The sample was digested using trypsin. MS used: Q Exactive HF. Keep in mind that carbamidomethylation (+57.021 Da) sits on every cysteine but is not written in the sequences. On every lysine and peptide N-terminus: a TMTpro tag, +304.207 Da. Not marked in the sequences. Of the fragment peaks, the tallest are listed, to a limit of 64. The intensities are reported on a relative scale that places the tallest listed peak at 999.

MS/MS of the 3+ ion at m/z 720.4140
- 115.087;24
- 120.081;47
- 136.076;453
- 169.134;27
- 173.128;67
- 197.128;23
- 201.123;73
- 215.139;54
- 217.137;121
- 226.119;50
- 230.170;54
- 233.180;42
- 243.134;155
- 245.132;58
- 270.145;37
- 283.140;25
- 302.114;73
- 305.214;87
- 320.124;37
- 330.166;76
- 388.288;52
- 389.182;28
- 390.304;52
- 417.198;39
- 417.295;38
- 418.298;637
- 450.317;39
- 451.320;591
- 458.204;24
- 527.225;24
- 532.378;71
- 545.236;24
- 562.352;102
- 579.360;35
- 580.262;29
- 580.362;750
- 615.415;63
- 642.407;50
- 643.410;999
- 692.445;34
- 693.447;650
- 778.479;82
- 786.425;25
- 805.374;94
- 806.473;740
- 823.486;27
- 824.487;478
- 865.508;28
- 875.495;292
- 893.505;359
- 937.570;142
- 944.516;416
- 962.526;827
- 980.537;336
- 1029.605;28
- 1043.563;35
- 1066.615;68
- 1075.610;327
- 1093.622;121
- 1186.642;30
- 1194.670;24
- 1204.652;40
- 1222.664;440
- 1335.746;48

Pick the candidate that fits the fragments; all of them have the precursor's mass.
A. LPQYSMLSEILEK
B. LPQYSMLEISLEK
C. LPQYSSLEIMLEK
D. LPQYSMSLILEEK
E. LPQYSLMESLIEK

C, LPQYSSLEIMLEK. Matched b and y fragment ions: 7 for A, 7 for B, 14 for C, 6 for D and 7 for E.

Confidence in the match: 99%
Fragment matches: imm(Y) = 136.076 | int(SL-CO) = 173.128 | int(SL) = 201.123 | int(LE-CO) = 215.139 | int(IM-CO) = 217.137 | int(PQ) = 226.119 | int(LE) = 243.134 | int(IM) = 245.132 | tag ion = 305.214 | int(SLE) = 330.166 | int(PQY) = 389.182 | a(1) = 390.304 | int(SSLE) = 417.198 | b(1) = 418.298 | y(1) = 451.320 | y(2)-H2O = 562.352 | y(2) = 580.362 | a(3) = 615.415 | b(3) = 643.410 | y(3) = 693.447 | a(4) = 778.479 | b(4) = 806.473 | y(4) = 824.487 | a(5) = 865.508 | b(5)-H2O = 875.495 | b(5) = 893.505 | y(5) = 937.570 | b(6)-H2O = 962.526 | b(6) = 980.537 | y(6) = 1066.615 | b(7)-H2O = 1075.610 | b(7) = 1093.622 | a(8) = 1194.670 | b(8)-H2O = 1204.652 | b(8) = 1222.664 | b(9) = 1335.746